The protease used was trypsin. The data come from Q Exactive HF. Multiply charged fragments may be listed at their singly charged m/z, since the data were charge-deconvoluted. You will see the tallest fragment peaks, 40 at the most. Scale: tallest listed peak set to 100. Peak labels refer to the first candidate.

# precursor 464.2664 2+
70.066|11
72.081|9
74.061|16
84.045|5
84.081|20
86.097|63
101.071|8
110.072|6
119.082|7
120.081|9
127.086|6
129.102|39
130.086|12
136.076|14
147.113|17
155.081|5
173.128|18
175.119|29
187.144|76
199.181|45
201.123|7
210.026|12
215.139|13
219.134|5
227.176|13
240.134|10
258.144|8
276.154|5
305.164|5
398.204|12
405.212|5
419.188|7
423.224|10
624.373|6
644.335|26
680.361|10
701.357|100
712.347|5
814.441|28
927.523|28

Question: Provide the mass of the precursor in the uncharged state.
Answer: A neutral mass of 926.518 Da follows from (m/z − 1.00728) × 2.

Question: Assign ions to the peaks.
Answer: 175.119 y1 +R; 419.188 y3 +DE; 644.335 y5 +PK; 701.357 y6 +G; 814.441 y7 +L; 227.176 b2 +LL; 624.373 b6; 199.181 a2; 927.523 p; 127.086 GP-28 internal; 155.081 GP internal; 398.204 GPKD internal; 70.066 imm. P; 84.045 imm. E-18; 84.081 imm. K-17; 86.097 imm. L/I

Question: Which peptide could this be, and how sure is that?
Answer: LLGPKDER
Match probability: 99%